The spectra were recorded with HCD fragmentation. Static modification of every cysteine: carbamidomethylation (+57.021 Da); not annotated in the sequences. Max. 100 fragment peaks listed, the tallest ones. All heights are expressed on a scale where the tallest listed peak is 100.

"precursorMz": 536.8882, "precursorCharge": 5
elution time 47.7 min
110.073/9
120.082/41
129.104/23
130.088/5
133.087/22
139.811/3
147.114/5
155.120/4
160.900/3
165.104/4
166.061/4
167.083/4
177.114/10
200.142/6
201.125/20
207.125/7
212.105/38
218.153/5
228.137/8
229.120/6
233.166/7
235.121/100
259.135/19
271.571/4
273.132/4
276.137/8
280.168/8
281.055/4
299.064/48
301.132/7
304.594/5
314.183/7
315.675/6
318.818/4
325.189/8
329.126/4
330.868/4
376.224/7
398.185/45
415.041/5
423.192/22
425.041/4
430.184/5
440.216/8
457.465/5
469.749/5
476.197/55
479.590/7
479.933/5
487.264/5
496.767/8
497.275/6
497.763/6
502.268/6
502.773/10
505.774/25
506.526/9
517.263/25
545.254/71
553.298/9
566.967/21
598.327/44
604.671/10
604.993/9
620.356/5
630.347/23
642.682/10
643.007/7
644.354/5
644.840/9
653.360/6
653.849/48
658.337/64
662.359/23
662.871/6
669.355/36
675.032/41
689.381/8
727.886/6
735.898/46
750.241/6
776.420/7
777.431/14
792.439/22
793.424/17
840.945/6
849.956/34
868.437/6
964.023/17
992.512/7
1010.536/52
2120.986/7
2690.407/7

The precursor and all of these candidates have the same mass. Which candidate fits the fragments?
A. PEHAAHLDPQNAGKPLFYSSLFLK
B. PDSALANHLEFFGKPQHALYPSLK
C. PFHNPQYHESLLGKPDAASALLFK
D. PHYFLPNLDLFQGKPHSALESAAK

Option D. The matched b and y ions number 2 for A, 1 for B, 1 for C and 21 for D.

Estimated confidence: 99%
Peaks accounted for:
* 147.114 = y1
* 218.153 = y2
* 376.224 = y4
* 689.381 = y7
* 776.420 = y8
* 1010.536 = y10
* 505.774 = y10²⁺
* 598.327 = y12²⁺
* 662.359 = y13²⁺
* 735.898 = y14²⁺
* 792.439 = y15²⁺
* 849.956 = y16²⁺
* 566.967 = y16³⁺
* 604.671 = y17³⁺
* 642.682 = y18³⁺
* 675.032 = y19³⁺
* 235.121 = b2
* 398.185 = b3
* 545.254 = b4
* 273.132 = b4²⁺
* 658.337 = b5
* 129.104 = y1-H2O
* 130.088 = y1-NH3
* 200.142 = y2-H2O
* 201.125 = y2-NH3
* 487.264 = y5-H2O
* 992.512 = y10-H2O
* 496.767 = y10-H2O²⁺
* 653.360 = y13-H2O²⁺
* 653.849 = y13-NH3²⁺
* 840.945 = y16-H2O²⁺
* 207.125 = a2
* 517.263 = a4
* 630.347 = a5
* 212.105 = internal PN
* 228.137 = internal NL
* 229.120 = internal LD
* 276.137 = internal FQ
* 301.132 = internal HY
* 314.183 = internal QGK
* 325.189 = internal LPN
* 440.216 = internal PNLD
* 110.073 = imm(H)
* 120.082 = imm(F)